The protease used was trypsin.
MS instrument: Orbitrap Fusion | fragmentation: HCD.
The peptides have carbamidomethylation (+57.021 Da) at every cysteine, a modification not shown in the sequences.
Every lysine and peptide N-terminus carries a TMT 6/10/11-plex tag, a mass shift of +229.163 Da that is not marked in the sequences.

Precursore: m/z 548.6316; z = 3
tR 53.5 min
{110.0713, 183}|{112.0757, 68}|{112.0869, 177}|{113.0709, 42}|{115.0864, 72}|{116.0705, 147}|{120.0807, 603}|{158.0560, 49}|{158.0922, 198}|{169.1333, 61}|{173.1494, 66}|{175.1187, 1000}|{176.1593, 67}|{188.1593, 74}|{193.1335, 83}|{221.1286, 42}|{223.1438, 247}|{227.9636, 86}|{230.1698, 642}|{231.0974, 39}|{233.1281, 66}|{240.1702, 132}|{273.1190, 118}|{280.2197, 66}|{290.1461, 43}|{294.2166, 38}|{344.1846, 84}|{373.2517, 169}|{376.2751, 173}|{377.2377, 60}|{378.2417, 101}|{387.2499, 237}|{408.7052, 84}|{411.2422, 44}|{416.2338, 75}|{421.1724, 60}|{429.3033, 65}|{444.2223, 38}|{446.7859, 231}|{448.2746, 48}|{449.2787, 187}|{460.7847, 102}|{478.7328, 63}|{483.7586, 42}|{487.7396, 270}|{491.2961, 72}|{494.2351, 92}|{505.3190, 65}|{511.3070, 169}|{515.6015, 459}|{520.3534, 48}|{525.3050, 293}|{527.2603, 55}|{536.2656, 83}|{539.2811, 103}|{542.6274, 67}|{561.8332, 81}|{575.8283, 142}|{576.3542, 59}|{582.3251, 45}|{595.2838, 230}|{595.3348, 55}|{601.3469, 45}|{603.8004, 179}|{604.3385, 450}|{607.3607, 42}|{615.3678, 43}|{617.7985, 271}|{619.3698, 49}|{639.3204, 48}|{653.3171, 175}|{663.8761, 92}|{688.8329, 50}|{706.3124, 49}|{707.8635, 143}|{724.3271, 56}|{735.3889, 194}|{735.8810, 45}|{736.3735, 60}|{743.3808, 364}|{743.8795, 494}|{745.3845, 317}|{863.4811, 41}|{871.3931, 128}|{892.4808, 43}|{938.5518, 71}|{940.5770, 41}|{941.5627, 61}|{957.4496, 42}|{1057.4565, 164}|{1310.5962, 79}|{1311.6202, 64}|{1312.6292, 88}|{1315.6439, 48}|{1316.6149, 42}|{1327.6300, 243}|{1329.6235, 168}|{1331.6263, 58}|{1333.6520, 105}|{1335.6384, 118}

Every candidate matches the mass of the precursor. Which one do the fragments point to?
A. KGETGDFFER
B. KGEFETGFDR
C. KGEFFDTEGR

KGEFETGFDR, listed as B.

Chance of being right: 99%
Interpreted peaks: 112.0869 [immonium R-17] | 120.0807 [immonium F] | 158.0922 [y1-17] | 175.1187 [y1] | 230.1698 [whole tag] | 273.1190 [y2-17] | 290.1461 [y2] | 294.2166 [b1^2] | 378.2417 [b3-18^2] | 387.2499 [b3^2] | 421.1724 [int. TGFD] | 460.7847 [b4^2] | 494.2351 [y4] | 525.3050 [b5^2] | 542.6274 [p-18^3] | 575.8283 [b6^2] | 595.2838 [y5] | 595.3348 [b7-18^2] | 604.3385 [b7^2] | 706.3124 [y6-18] | 724.3271 [y6] | 735.3889 [b9^2] | 871.3931 [y7] | 1057.4565 [y9]